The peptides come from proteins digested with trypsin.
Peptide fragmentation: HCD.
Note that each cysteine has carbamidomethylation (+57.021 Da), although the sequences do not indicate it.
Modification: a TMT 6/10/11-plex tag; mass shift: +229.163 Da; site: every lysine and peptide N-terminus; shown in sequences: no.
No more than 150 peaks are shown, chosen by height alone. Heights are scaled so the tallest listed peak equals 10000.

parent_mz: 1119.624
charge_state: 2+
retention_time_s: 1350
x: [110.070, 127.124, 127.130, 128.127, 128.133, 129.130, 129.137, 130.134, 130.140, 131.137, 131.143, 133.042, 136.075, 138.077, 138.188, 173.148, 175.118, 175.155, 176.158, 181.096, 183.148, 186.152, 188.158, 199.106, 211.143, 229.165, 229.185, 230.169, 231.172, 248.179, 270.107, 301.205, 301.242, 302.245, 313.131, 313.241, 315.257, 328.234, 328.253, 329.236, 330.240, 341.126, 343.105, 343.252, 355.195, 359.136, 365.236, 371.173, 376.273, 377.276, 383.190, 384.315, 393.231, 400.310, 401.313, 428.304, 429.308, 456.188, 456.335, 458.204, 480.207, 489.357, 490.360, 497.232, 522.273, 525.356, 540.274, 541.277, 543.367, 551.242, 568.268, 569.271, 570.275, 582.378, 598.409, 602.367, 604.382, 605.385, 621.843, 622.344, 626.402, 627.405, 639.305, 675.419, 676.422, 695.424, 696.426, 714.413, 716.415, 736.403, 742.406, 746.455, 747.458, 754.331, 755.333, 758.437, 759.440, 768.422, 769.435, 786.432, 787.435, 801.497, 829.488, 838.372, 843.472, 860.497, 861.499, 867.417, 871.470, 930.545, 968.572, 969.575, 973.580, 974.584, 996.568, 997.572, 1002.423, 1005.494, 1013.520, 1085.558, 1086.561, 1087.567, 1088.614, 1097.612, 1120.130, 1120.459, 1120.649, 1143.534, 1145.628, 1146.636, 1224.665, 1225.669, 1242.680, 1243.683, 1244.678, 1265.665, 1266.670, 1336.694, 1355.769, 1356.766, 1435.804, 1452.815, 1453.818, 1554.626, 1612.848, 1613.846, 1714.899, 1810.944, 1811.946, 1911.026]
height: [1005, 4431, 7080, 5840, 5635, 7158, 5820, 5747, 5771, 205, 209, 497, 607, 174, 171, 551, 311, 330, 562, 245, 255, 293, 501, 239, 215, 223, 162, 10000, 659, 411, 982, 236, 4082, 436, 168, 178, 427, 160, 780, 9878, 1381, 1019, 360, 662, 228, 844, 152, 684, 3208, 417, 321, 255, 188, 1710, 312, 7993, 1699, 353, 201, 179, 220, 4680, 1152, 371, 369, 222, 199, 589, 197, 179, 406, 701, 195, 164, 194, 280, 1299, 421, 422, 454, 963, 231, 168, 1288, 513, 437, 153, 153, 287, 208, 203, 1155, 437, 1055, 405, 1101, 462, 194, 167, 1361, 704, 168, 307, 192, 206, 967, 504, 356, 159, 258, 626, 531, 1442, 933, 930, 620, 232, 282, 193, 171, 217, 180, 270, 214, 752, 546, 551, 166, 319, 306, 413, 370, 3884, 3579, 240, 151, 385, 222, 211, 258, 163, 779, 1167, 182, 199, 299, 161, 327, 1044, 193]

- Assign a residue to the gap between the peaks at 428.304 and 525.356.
  The gap is 97.052, which matches proline (P), residue mass 97.053.

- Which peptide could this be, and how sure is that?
  VVPTCPLPGDLNAADLK (secure, 99%)

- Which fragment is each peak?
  {"376.273": "y(1)", "489.357": "y(2)", "604.382": "y(3)", "675.419": "y(4)", "746.455": "y(5)", "860.497": "y(6)", "973.580": "y(7)", "1088.614": "y(8)", "1145.628": "y(9)", "1242.680": "y(10)", "621.843": "y(10)²⁺", "1355.769": "y(11)", "1452.815": "y(12)", "1612.848": "y(13)", "1810.944": "y(15)", "329.236": "b(1)", "428.304": "b(2)", "525.356": "b(3)", "626.402": "b(4)", "786.432": "b(5)", "996.568": "b(7)", "1265.665": "b(10)", "843.472": "y(6)-NH3", "1224.665": "y(10)-H2O", "768.422": "b(5)-H2O", "301.242": "a(1)", "400.310": "a(2)", "598.409": "a(4)", "758.437": "a(5)", "968.572": "a(7)", "181.096": "PT-H2O internal", "183.148": "PL-CO internal", "199.106": "PT internal", "211.143": "PL internal", "270.107": "PGD internal", "341.126": "PTC-H2O internal", "359.136": "PTC internal", "371.173": "CPL internal", "383.190": "LPGD internal", "456.188": "PTCP internal", "458.204": "VPTC internal", "497.232": "PGDLN internal", "568.268": "PGDLNA internal", "569.271": "PTCPL internal", "133.042": "imm. C(cam)", "230.169": "intact tag", "127.124": "reporter ion", "127.130": "reporter ion", "128.127": "reporter ion", "128.133": "reporter ion", "129.130": "reporter ion", "129.137": "reporter ion", "130.134": "reporter ion", "130.140": "reporter ion", "131.137": "reporter ion", "131.143": "reporter ion", "231.172": "intact tag isotope", "302.245": "a(1) isotope", "330.240": "b(1) isotope", "377.276": "y(1) isotope", "401.313": "a(2) isotope", "429.308": "b(2) isotope", "490.360": "y(2) isotope", "570.275": "PTCPL internal isotope", "605.385": "y(3) isotope", "622.344": "y(10)²⁺ isotope", "627.405": "b(4) isotope", "676.422": "y(4) isotope", "747.458": "y(5) isotope", "759.440": "a(5) isotope", "787.435": "b(5) isotope", "861.499": "y(6) isotope", "969.575": "a(7) isotope", "974.584": "y(7) isotope", "997.572": "b(7) isotope", "1146.636": "y(9) isotope", "1225.669": "y(10)-H2O isotope", "1243.683": "y(10) isotope", "1244.678": "y(10) 2nd isotope", "1356.766": "y(11) isotope", "1453.818": "y(12) isotope", "1613.846": "y(13) isotope"}

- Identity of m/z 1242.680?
  m/z 1242.680 is labelled y(10), which refers to the last 10 residues (PGDLNAADLK), charge 1+.